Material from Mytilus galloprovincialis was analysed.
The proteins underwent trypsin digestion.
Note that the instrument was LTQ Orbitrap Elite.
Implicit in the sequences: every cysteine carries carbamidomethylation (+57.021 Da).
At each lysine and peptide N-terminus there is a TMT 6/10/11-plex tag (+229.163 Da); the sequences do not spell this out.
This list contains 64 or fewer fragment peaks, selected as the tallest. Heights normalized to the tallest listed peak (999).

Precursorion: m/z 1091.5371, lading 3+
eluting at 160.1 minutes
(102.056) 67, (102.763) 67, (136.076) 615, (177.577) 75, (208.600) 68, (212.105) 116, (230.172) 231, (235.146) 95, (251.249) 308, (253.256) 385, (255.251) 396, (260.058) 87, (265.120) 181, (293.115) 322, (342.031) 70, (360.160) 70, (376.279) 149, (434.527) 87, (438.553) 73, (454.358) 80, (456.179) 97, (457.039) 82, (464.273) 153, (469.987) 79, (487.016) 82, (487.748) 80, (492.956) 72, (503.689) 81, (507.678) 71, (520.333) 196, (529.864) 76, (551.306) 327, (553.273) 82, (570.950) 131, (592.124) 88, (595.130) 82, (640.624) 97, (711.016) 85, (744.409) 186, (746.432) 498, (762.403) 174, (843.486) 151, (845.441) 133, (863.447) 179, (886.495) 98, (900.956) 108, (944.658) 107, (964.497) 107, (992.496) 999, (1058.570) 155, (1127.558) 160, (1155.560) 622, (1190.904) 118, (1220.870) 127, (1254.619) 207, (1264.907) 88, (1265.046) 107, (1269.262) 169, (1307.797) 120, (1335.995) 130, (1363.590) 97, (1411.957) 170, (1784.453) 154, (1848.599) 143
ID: AYSPNTEYVYEYEAQLATGM[+15.9949]PEGSK (90%)
Modified residues: oxidation on M20
Elemental formula: C140[13C]8H220N30[15N]2O49S
Theoretical neutral mass: 3271.5637 Da
Bonds covered: 10 of 24
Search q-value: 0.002
Stretches of unproven order: A1-Y2, P4-N5, Y10-M20, P21-E22, G23-S24
Identified fragments: 102.056 -> immonium E, 136.076 -> immonium Y, 212.105 -> internal PN, 230.172 -> whole tag, 265.120 -> internal EY-CO, 293.115 -> internal EY, 376.279 -> y1, 456.179 -> internal YEY, 464.273 -> b2, 520.333 -> y3, 551.306 -> b3, 553.273 -> y9-NH3²⁺, 746.432 -> y5, 762.403 -> b5, 845.441 -> b6-H2O, 863.447 -> b6, 886.495 -> y7-CH4SO, 964.497 -> a7, 992.496 -> b7, 1058.570 -> y9-CH4SO, 1127.558 -> a8, 1155.560 -> b8, 1254.619 -> b9